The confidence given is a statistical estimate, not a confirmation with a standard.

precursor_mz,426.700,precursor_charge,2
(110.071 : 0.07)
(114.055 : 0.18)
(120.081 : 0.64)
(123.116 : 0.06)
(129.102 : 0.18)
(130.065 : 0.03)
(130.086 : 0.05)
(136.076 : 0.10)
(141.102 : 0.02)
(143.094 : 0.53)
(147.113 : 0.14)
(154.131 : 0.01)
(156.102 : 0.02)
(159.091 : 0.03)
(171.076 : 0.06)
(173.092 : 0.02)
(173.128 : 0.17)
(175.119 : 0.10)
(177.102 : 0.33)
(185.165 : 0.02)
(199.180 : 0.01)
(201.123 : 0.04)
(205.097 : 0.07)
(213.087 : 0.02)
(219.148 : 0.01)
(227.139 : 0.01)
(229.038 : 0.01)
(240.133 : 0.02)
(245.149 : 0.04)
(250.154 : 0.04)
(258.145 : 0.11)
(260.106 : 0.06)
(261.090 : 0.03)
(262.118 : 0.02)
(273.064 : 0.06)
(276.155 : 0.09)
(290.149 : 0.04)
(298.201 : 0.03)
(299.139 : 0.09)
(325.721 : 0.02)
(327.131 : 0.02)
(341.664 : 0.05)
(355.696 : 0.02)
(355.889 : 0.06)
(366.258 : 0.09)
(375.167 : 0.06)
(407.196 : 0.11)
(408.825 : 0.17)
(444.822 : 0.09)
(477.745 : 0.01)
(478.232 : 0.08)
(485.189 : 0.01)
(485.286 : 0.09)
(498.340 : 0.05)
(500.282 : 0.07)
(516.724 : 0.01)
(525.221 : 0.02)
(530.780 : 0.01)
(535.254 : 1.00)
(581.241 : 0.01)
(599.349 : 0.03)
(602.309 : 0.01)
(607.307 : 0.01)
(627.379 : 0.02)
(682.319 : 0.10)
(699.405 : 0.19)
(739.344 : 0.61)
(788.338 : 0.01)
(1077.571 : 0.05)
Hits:
- (+42.01)-AGFGAMEK (prob. 99%)
PTMs: acetylation on the N-terminus
Intensity explained: 60%
Bond coverage: 7 of 7
Protein match: Histone acetyltransferase type B catalytic subunit (HAT1, O14929)
Residues: 2-9
Taxon: Homo sapiens
Residues whose order the peaks leave open: none
Interpreted peaks:
ion	m/z
y5	535.25
imm F	120.08
y7	739.34
int(GF-28)	177.10
b1	114.06
y1-18	129.10
y1	147.11
y2-18	258.15
y3	407.20
y6	682.32
y2	276.16
y4	478.23
int(GF)	205.10
b2	171.08
int(GAM)	260.11
b4	375.17
y6^2	341.66
y1-17	130.09
a3	290.15
int(ME)	261.09
int(GFG)	262.12

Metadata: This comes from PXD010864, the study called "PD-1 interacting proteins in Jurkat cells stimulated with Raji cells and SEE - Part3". Source organism: Homo sapiens. Sample conditions: strain: Jurkat T cells with Raji B cells; material: cell lysate; extract: Strep-Tactin affinity purification of PD-1 complexes. Protein digestion was performed with trypsin. Instrument of acquisition: Orbitrap Fusion Lumos. Fragments with a clear isotope pattern were recalculated as singly charged ions.